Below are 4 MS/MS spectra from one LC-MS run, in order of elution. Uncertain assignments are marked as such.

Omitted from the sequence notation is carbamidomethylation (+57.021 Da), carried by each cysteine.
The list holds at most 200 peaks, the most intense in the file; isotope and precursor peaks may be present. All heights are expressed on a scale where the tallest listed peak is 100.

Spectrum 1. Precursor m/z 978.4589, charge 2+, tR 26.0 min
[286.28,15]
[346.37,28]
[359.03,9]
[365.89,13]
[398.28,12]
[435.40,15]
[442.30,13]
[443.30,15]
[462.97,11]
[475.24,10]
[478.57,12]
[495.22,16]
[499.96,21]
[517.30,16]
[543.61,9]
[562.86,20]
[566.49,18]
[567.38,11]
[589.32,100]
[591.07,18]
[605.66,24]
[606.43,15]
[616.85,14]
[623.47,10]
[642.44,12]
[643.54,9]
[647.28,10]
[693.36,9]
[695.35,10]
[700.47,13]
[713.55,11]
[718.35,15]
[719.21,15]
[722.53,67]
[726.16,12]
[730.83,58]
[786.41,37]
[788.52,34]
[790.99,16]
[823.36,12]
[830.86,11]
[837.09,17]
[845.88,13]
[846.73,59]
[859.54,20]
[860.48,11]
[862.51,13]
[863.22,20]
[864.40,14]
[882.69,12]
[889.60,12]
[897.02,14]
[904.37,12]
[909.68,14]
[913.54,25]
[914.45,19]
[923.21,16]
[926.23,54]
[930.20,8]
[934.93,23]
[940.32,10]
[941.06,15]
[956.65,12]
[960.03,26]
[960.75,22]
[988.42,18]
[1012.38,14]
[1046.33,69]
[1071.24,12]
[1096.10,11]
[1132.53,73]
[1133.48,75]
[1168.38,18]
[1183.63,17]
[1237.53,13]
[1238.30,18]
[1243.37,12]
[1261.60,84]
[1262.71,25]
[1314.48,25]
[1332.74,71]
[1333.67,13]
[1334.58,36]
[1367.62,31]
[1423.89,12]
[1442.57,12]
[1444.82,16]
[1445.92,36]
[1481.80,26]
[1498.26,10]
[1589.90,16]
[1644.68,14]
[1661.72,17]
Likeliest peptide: MYAEQAESGEAAQGGEKAK with an M+1 precursor [almost certain]
PTMs: none
Peak assignments:
- 346.37: y3
- 475.24: y4
- 589.32: y6
- 788.52: y8
- 859.54: y9
- 988.42: y10
- 1132.53: y12
- 1261.60: y13
- 1332.74: y14
- 730.83: y15 2+
- 1589.90: y16
- 495.22: b4
- 623.47: b5
- 823.36: b7
- 700.47: y7-NH3
- 860.48: y9 M+1
- 1262.71: y13 M+1
- 1333.67: y14 M+1

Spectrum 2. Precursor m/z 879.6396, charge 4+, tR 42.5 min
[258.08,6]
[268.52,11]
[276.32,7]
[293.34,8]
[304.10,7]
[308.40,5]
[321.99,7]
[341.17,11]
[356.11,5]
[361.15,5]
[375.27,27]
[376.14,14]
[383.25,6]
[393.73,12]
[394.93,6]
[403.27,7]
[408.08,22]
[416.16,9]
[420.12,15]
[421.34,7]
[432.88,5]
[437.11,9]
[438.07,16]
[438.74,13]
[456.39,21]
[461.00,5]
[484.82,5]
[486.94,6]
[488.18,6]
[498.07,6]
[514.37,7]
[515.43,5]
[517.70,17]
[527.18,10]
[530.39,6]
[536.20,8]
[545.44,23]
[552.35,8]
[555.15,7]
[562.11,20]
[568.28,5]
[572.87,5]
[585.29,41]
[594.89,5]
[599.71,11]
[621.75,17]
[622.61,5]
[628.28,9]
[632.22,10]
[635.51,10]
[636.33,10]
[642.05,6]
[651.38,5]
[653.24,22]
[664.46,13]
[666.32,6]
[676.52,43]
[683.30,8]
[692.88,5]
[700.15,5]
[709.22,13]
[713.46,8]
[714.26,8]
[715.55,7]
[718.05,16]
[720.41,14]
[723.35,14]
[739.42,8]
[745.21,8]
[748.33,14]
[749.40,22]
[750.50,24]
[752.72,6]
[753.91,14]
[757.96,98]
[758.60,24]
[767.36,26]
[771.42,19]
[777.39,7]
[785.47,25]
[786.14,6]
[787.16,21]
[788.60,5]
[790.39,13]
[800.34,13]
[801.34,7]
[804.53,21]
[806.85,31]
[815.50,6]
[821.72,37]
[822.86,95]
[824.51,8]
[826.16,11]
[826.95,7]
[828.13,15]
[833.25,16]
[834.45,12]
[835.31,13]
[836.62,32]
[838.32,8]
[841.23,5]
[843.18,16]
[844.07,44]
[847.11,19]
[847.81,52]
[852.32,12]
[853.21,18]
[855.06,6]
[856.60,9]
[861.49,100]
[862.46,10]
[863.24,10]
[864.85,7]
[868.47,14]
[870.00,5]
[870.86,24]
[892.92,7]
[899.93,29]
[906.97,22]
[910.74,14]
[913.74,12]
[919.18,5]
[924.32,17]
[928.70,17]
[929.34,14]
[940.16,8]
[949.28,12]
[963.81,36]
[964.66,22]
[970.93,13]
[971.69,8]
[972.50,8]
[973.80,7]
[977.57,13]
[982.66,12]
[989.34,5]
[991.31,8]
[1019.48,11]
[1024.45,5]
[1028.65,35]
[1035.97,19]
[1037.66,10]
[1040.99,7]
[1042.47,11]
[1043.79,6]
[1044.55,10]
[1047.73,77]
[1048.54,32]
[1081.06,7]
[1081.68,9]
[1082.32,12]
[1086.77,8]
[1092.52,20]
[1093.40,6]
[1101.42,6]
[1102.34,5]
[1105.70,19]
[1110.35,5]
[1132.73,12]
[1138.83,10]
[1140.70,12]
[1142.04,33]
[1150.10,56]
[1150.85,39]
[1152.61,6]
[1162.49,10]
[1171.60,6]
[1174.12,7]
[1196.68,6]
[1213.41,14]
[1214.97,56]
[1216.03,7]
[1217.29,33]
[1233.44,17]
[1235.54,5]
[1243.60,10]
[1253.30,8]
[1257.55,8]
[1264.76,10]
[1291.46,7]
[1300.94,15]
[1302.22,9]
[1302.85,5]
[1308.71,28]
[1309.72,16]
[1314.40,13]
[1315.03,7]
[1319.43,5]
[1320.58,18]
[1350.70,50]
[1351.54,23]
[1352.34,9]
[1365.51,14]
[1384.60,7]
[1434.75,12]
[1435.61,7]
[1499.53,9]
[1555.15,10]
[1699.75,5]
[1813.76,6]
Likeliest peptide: M(+15.99)KVPLEANSTEDEQDCFSDNTHNAHFYNGK with an M+1 precursor [more likely than not]; M(+15.99)KVPLEANSTEDEQDCFSDNTHNAHFYDGK [less likely]
Peak assignments for the leading candidate:
- 628.28: y5
- 836.62: y7
- 963.81: y16 2+
- 1092.52: y18 2+
- 1150.10: y19 2+
- 1308.71: y22 2+
- 1365.51: y23 2+
- 1047.73: y27 3+
- 276.32: b2
- 375.27: b3
- 585.29: b5
- 293.34: b5 2+
- 785.47: b7
- 1171.60: y10-NH3
- 767.36: y19 3+ or b7-H2O
- 1214.97: y20 2+ or b21 2+

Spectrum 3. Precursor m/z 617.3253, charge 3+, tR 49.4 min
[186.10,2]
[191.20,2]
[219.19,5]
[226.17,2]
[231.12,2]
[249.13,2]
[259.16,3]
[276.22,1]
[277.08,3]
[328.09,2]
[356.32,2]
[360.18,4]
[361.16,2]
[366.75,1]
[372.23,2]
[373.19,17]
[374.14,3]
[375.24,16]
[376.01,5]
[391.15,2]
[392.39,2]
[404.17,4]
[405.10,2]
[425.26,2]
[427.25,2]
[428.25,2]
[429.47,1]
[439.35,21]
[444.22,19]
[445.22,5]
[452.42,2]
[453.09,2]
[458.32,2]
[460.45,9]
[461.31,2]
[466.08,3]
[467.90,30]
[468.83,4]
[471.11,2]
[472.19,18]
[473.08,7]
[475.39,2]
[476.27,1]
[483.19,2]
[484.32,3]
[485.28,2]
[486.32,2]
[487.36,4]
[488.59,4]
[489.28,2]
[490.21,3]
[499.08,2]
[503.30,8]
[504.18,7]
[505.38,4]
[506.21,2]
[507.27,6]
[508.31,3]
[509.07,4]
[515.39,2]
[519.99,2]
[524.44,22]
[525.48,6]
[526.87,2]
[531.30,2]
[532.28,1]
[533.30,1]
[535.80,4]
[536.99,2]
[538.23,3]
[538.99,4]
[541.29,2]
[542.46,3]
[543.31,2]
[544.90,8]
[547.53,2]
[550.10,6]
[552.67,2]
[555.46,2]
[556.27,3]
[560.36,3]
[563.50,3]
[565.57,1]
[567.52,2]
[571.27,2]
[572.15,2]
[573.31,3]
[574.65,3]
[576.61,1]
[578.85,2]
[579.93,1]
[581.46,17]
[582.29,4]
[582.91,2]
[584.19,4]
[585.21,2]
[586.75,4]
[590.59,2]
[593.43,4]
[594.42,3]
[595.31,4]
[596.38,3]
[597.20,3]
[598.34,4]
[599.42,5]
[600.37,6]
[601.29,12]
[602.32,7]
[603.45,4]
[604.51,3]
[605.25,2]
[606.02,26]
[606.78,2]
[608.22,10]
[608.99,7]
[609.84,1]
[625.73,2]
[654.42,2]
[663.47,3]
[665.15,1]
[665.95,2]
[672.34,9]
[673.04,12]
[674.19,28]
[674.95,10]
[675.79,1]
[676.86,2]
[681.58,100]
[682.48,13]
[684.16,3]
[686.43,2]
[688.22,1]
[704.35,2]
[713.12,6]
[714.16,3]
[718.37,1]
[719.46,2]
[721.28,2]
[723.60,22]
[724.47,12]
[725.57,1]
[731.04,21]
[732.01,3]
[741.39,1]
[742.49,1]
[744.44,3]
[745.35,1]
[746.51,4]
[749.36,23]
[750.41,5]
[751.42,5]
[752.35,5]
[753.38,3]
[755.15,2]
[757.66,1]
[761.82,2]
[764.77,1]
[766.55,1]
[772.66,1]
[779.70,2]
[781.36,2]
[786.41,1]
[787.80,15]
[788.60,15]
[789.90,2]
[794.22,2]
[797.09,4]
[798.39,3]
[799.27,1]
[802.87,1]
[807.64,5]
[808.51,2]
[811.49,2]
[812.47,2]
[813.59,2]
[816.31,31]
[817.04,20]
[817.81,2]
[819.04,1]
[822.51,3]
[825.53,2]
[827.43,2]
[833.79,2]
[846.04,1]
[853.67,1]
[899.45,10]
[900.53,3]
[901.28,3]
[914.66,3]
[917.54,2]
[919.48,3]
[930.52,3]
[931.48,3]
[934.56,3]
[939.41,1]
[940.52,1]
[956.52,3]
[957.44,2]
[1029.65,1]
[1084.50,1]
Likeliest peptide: AFGQVIKEGPAEDFANR with an M+1 precursor [almost certain]
PTMs: none
Peak assignments:
- 360.18: y3
- 507.27: y4
- 919.48: y8
- 460.45: y8 2+
- 674.19: y12 2+
- 723.60: y13 2+
- 787.80: y14 2+
- 816.31: y15 2+
- 219.19: b2
- 404.17: b4
- 503.30: b5
- 744.44: b7
- 373.19: b7 2+
- 930.52: b9
- 405.10: b4 M+1
- 508.31: y4 M+1
- 745.35: b7 M+1

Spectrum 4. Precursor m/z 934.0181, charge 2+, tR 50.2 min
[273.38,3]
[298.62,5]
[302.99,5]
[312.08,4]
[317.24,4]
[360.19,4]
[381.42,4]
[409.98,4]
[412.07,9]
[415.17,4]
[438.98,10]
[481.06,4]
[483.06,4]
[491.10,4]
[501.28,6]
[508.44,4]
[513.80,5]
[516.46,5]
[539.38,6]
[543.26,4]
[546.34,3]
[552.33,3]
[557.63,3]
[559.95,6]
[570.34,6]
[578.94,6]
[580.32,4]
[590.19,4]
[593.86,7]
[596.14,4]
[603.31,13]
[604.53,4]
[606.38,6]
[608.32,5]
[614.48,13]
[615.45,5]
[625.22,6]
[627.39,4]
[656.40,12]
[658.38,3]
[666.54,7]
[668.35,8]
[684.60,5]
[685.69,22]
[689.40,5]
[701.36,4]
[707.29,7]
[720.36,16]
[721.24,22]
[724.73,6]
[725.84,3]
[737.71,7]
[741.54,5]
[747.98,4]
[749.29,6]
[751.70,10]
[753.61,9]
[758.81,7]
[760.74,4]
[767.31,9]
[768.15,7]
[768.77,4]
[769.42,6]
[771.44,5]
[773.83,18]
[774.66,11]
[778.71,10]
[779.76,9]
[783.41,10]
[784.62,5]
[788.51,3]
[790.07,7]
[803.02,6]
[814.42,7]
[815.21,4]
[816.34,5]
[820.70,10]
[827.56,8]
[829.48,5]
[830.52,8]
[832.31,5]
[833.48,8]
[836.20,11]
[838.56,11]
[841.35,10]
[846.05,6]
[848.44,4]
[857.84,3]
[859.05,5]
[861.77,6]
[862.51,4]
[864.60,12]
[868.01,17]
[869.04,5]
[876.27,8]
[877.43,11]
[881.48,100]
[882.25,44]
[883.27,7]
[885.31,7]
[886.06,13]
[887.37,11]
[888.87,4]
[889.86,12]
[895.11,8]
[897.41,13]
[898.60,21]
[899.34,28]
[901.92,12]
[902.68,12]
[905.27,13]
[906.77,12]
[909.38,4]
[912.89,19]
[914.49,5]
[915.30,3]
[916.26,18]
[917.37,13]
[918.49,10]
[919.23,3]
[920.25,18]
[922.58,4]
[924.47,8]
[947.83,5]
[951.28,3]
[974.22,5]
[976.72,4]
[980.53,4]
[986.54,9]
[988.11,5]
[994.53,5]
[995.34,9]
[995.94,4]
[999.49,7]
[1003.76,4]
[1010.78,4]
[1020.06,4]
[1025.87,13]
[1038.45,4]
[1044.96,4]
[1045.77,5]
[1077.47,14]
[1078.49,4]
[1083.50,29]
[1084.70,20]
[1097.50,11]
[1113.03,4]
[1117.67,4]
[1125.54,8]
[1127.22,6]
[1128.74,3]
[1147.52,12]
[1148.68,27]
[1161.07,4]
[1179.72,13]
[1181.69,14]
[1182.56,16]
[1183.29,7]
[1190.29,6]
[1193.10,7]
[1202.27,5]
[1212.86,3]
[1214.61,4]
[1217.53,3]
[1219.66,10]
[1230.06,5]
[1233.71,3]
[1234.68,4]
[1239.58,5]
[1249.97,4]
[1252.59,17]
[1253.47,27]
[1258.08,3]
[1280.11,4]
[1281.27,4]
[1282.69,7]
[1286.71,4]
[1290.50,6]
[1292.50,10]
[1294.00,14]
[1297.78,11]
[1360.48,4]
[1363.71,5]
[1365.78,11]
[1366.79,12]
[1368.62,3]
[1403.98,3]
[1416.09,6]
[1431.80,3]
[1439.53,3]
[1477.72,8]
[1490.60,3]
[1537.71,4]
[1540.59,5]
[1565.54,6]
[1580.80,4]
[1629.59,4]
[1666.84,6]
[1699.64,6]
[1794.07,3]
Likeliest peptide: AKTTVLAGEIIDSSVM(+15.99)SK with an M+1 precursor [highly likely]
PTMs: oxidation on M16
Peak assignments:
- 769.42: y7
- 995.34: y9
- 1181.69: y11
- 1252.59: y12
- 1365.78: y13
- 783.41: y15 2+
- 1666.84: y16
- 501.28: b5
- 614.48: b6
- 685.69: b7
- 1212.86: b12
- 1234.68: y12-H2O
- 668.35: b7-NH3
- 615.45: b6 M+1

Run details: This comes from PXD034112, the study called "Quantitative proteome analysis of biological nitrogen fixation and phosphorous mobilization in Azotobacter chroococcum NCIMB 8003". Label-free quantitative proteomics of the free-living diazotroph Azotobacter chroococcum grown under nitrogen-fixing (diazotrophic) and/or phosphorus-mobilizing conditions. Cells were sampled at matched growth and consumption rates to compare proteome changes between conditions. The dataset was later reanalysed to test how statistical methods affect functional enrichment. The sample: organism: Azotobacter chroococcum; strain: NCIMB 8003; material: cells. Protease used: trypsin. Acquisition details: instrument Orbitrap Fusion, fragmentation CID. Low-resolution MS/MS; allow 0.5 m/z on fragment masses.